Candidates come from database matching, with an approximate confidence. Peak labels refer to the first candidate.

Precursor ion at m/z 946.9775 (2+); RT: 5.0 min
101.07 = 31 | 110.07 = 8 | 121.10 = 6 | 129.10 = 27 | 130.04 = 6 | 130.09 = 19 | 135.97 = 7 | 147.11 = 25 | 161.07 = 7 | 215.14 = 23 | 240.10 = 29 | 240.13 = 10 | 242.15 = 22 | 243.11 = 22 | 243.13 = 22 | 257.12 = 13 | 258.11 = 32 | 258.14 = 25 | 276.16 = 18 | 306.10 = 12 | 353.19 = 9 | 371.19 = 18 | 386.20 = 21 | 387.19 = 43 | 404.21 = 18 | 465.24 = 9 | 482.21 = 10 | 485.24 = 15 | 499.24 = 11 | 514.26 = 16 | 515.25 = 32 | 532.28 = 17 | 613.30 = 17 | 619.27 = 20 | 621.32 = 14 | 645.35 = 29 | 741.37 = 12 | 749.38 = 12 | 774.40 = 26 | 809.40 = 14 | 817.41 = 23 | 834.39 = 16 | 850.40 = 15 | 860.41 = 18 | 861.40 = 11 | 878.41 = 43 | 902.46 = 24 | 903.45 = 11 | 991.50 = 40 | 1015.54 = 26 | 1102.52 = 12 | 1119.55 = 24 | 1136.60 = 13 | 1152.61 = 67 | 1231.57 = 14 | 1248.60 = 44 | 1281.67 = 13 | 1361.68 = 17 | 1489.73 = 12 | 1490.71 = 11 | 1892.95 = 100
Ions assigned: 147.11 y1, 276.16 y2, 404.21 y3, 532.28 y4, 645.35 y5, 774.40 y6, 902.46 y7, 1015.54 y8, 1152.61 y9, 243.13 b2, 371.19 b3, 485.24 b4, 613.30 b5, 878.41 b7, 991.50 b8, 1119.55 b9, 1248.60 b10, 1361.68 b11, 1489.73 b12, 809.40 b13(2+), 129.10 y1-H2O, 130.09 y1-NH3, 258.14 y2-H2O, 386.20 y3-H2O, 387.19 y3-NH3, 514.26 y4-H2O, 515.25 y4-NH3, 817.41 y13-NH3(2+), 353.19 b3-H2O, 860.41 b7-H2O, 1102.52 b9-NH3, 1231.57 b10-NH3, 215.14 a2, 1892.95 precursor, 240.10 internal EQ-H2O, 242.15 internal LQ, 243.11 internal QN, 257.12 internal QQ, 258.11 internal EQ, 101.07 imm(Q), 110.07 imm(H)
Proposed peptide: LEQNQQHLQELQQEK
P(correct): 0.99
Runners-up: -
Modified residues: none
Formula: C79H129N25O29
Theoretical neutral mass: 1891.9388 Da
Error: +0.9 ppm
Bond coverage: 13 of 14
Neutral mass: 1891.940 Da
Residues the ladder does not order: L1-E2

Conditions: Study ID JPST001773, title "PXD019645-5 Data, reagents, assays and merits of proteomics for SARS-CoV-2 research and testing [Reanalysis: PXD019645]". Proteins were subjected to digestion with trypsin. The spectra were recorded on Orbitrap Fusion Lumos.